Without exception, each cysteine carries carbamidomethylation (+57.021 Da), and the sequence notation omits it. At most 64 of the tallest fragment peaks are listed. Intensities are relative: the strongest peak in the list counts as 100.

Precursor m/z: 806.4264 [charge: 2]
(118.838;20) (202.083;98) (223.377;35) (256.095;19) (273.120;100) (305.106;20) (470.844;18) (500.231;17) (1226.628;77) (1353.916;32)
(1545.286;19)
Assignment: NSAIPQQQVASNINK (0.60)
Precursor neutral mass: 1610.838 Da
Fragment annotation: 202.083 = b2, 256.095 = b3-17, 273.120 = b3, 1226.628 = y11

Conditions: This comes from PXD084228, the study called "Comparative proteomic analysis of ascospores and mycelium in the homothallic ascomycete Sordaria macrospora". Sample: Sordaria macrospora. Sample conditions: genotype: wild type; medium: SWG medium. Digest: trypsin. Spectra were acquired by HCD fragmentation; the instrument was Q Exactive HF.